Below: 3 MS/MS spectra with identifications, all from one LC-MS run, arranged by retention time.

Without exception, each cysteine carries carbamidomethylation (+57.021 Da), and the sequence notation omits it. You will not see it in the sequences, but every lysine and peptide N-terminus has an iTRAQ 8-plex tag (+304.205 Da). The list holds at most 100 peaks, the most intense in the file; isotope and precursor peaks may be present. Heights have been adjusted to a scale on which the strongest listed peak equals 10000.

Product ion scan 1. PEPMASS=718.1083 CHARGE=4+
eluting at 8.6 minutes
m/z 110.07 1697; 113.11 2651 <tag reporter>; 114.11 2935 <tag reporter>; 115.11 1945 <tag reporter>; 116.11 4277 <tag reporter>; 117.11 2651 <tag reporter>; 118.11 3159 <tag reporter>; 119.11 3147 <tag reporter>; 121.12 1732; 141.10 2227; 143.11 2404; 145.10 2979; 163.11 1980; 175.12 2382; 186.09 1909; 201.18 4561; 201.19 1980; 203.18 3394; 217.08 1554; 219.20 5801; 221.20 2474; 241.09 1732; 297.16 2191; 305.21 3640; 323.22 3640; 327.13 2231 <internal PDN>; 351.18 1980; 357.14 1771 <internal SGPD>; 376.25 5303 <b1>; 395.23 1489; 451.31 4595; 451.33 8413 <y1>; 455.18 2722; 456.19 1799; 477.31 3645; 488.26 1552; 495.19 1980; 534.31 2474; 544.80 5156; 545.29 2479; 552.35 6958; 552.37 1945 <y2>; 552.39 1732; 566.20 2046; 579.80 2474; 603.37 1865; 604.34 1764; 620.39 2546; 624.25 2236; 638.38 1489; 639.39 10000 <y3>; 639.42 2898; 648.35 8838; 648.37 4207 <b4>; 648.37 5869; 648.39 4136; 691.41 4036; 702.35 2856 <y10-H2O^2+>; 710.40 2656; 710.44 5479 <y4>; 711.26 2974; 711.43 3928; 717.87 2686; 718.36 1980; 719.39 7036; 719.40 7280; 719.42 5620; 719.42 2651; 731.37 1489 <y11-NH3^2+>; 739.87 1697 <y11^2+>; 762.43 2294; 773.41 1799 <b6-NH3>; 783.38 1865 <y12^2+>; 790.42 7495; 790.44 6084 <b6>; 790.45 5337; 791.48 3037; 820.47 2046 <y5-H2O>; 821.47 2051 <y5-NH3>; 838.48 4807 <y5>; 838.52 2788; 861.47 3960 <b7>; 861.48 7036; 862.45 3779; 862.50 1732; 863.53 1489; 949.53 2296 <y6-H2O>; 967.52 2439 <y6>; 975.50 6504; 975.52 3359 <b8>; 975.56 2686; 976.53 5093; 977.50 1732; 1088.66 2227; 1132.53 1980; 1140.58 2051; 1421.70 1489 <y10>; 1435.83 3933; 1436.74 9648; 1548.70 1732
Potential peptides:
1. ATGNAAANLSESGPDNQEQASTK | 0.99

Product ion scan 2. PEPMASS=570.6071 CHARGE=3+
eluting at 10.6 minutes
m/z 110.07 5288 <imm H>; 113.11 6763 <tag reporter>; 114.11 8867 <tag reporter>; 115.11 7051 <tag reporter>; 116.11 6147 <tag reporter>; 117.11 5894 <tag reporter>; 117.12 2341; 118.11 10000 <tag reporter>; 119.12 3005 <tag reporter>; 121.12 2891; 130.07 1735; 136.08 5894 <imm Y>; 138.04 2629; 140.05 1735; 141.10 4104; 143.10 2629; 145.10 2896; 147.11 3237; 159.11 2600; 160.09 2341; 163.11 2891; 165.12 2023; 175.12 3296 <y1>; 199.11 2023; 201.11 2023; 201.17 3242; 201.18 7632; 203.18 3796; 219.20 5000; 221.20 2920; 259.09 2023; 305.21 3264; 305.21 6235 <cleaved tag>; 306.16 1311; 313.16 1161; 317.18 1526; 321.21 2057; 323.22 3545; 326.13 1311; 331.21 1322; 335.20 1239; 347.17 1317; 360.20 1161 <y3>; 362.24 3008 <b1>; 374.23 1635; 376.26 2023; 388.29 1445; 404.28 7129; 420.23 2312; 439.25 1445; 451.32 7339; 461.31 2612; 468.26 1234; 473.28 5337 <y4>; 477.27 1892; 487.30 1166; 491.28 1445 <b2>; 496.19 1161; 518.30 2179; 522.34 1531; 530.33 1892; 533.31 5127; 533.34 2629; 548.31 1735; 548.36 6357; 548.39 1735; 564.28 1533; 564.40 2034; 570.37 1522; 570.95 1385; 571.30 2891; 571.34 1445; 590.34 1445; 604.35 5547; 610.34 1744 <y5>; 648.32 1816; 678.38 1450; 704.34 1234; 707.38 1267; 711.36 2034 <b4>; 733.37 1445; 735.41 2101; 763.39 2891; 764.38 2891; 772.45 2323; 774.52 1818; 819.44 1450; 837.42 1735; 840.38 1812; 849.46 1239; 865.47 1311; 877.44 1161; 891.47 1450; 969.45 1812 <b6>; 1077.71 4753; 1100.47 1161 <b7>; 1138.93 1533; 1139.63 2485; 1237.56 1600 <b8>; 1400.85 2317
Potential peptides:
1. GEGYEEMHLQGR | 0.99

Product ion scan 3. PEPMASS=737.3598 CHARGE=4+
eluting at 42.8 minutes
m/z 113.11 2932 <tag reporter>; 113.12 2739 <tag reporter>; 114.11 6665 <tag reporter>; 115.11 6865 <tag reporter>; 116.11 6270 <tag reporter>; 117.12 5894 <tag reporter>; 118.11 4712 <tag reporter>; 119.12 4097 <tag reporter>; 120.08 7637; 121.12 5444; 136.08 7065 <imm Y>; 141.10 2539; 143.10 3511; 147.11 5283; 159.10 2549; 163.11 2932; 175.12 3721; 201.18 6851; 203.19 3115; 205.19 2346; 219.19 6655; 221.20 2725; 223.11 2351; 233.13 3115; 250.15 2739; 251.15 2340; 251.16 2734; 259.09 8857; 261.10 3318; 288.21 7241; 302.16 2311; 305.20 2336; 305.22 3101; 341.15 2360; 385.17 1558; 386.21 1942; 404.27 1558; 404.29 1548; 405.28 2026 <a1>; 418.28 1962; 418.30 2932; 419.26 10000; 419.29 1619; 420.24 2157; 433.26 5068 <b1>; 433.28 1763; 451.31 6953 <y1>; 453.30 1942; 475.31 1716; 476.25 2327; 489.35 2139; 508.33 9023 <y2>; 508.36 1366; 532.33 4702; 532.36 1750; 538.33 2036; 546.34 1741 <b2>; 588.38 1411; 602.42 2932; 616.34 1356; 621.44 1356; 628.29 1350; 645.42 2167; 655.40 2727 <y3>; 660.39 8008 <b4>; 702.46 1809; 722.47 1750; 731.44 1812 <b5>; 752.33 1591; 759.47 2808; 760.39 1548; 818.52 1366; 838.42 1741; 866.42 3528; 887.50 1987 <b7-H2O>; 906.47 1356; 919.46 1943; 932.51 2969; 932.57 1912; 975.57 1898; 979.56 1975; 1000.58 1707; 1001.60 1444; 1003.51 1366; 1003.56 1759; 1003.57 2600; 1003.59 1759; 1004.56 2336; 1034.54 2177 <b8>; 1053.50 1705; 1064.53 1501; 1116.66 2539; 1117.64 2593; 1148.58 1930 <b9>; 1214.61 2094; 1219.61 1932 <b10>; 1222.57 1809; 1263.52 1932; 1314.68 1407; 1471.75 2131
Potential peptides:
1. QLGGASSENAVFDASQYDFFGK | 0.90

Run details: Sample: Arachis hypogaea. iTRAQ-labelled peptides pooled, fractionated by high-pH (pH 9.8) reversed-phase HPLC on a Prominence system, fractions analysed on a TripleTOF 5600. Conditions of this sample: run type: fraction series; material: shell; extract: high-pH reversed-phase peptide fraction; itraq channels: mixed treatment conditions. Proteolysis was carried out with trypsin. The mass spectrometer used for acquisition was TripleTOF 5600.